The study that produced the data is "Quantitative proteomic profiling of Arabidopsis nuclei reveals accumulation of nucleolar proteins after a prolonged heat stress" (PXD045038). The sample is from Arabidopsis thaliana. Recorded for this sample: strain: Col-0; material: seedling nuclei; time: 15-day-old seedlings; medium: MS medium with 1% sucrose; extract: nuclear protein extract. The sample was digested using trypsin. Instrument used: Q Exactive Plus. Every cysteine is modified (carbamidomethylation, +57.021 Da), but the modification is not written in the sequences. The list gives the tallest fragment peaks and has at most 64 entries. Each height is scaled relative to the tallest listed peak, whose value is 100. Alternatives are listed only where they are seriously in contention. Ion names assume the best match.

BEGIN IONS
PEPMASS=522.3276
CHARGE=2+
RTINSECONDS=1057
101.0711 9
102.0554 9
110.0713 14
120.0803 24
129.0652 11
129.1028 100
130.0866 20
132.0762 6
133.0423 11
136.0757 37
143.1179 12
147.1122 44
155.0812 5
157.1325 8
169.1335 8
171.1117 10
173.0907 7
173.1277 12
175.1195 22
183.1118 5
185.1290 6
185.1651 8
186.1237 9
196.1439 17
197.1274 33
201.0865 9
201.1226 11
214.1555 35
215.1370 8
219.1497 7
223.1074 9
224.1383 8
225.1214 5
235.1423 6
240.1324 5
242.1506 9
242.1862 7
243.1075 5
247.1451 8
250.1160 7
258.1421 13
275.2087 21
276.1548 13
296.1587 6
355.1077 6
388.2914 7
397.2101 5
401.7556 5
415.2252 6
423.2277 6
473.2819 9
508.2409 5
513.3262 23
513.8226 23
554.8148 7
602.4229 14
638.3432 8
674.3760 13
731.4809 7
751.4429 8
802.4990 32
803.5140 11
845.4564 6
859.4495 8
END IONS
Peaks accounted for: y1 +K = 147.1122; y2 +K = 275.2087; y3 +I = 388.2914; y5 +TL = 602.4229; y7 +AE = 802.4990; y7^2 = 401.7556; b2 +QI = 242.1506; y1-18 = 129.1028; y1-17 = 130.0866; b2-18 = 224.1383; b2-17 = 225.1214; b3-17 = 296.1587; b6-18 = 638.3432; b7-18 = 751.4429; a1 = 101.0711; a2 = 214.1555; p-18^2 = 513.3262; p-17^2 = 513.8226; immonium E = 102.0554
Leading candidate: QIAETLIKK - 0.98
Calculated mass: 1042.6386 Da
Intensity explained: 45%
Protein: PsbP-like protein 1, chloroplastic (PPL1, P82538)
Taxon: Arabidopsis thaliana
Order taken from the database: Q1-I2, A3-E4, T5-L6